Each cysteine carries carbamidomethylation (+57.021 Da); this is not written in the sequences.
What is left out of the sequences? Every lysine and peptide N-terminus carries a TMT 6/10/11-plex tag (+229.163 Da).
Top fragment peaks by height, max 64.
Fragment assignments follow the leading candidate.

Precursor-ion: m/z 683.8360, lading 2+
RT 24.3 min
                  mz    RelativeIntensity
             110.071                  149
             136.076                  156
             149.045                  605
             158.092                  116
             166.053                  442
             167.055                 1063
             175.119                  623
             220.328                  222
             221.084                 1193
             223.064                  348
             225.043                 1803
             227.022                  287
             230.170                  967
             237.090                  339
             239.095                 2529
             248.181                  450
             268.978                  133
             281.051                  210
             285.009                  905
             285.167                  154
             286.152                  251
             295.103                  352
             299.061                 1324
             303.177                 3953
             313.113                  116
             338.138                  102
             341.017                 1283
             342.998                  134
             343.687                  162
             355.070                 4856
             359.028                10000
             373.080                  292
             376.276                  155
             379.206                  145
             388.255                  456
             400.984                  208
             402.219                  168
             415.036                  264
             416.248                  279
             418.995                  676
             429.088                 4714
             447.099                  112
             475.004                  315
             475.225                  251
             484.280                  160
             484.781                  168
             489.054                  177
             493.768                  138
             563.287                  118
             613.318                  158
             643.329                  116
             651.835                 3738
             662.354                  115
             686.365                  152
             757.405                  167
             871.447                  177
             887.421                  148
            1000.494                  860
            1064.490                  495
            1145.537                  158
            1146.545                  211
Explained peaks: 175.119 = y1 +R, 303.177 = y2 +Q, 475.225 = y4 +GD, 416.248 = b1 +W, 563.287 = b2 +M(ox), 662.354 = b3 +V, 1064.490 = b7, 158.092 = y1-NH3, 285.167 = y2-H2O, 286.152 = y2-NH3, 887.421 = y8-CH4SO, 1000.494 = b7-CH4SO, 388.255 = a1, 651.835 = precursor-CH4SO^2, 230.170 = cleaved tag
Assignment: WM(ox)VTEGDQR
Est. probability: 90%
Not ruled out: none close
Elemental formula: C55[13C]4H92N15[15N]O19S | Precursor mass error: +1.8 ppm | Bonds covered: 6 of 8 | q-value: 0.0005 | Measured neutral mass: 1365.657 Da | Order not fixed by the main ion series: T4-E5, G6-D7

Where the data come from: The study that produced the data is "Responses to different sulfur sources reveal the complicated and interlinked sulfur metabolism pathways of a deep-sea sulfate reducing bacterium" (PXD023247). Origin (species): Oceanidesulfovibrio marinus. Sample conditions: run type: fraction series; strain: CS1; material: cells. Proteolysis was carried out with trypsin. Tandem mass spectra were obtained on Q Exactive Plus by means of HCD fragmentation.